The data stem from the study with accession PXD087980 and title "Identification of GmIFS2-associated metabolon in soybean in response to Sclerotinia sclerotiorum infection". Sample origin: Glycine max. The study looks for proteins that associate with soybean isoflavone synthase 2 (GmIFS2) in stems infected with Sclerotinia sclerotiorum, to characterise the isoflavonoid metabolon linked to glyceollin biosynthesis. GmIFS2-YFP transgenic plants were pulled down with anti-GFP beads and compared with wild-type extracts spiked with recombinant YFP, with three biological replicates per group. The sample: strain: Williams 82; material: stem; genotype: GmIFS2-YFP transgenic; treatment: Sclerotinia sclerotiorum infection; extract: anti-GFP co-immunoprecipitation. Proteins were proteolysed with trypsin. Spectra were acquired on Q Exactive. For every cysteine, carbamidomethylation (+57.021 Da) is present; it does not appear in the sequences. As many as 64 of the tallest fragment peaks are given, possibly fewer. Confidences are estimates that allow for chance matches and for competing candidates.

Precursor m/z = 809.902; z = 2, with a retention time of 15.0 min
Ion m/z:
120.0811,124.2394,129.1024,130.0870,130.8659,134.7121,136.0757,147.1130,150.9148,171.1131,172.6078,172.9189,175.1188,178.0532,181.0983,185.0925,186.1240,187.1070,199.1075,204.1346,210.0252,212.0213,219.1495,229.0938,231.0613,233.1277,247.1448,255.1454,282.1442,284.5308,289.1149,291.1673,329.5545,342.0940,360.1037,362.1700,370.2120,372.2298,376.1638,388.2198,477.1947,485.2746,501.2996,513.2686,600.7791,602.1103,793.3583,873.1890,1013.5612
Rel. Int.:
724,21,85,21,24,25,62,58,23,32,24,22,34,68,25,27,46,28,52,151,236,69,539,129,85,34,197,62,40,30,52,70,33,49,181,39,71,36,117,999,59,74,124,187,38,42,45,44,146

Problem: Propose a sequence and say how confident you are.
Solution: FVDDEPTTGGVIPSGK - 0.99

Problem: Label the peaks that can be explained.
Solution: y1 at 147.1130 | y2 at 204.1346 | y3 at 291.1673 | y4 at 388.2198 | y5 at 501.2996 | y11 at 1013.5612 | b2 at 247.1448 | b3 at 362.1700 | b4 at 477.1947 | y1-H2O at 129.1024 | y1-NH3 at 130.0870 | y2-H2O at 186.1240 | y2-NH3 at 187.1070 | y4-H2O at 370.2120 | a2 at 219.1495 | int PT-CO at 171.1131 | int PT-H2O at 181.0983 | int PS at 185.0925 | int PT at 199.1075 | int DD at 231.0613 | int DDE-H2O at 342.0940 | int DDE at 360.1037 | int PTTGGV at 513.2686 | immonium F at 120.0811

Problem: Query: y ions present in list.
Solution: y1, y2, y3, y4, y5 and y11.

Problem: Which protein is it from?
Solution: Photosystem II 22 kDa protein, chloroplastic (LOC100779417, I1KA98), residues 166 to 181 (shared; other genes: 1).